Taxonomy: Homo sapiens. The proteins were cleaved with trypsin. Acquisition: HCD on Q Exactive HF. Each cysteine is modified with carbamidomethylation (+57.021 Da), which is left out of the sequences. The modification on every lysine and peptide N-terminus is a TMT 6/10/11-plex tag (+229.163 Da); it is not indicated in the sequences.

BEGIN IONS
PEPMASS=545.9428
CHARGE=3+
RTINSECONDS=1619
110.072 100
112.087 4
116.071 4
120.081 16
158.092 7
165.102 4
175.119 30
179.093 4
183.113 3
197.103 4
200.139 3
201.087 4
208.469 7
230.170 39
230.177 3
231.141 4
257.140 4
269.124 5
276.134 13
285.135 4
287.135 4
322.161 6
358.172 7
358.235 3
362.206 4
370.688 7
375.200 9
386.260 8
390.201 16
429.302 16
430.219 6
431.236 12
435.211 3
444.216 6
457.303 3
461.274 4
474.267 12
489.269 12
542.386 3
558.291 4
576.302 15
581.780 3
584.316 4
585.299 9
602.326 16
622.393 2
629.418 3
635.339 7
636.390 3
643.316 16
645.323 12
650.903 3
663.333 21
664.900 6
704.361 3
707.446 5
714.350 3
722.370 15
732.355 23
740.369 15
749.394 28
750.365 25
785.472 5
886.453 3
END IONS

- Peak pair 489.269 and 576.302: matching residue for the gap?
  With a residue mass of 87.032, serine (S) matches the gap of 87.033.

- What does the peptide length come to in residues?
  The peptide has 12 residues.

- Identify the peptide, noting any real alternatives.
  CVSSSHFQVAER
How sure: 0.99
Lower-ranked matches: none close

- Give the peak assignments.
  110.072 [immonium H], 112.087 [immonium R-17], 120.081 [immonium F], 158.092 [y1-17], 175.119 [y1], 201.087 [int AE], 230.170 [intact tag], 257.140 [int HF-28], 276.134 [int FQ], 285.135 [int HF], 287.135 [y2-17], 358.172 [y3-17], 362.206 [a1], 375.200 [y3], 390.201 [b1], 435.211 [b6-18^2], 444.216 [b6^2], 461.274 [a2], 474.267 [y4], 489.269 [b2], 558.291 [b3-18], 576.302 [b3], 581.780 [b8^2], 584.316 [y5-18], 585.299 [y5-17], 602.326 [y5], 635.339 [a4], 645.323 [b4-18], 663.333 [b4], 722.370 [a5], 732.355 [b5-18], 749.394 [y6], 750.365 [b5], 886.453 [y7]

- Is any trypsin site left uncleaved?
  It has none.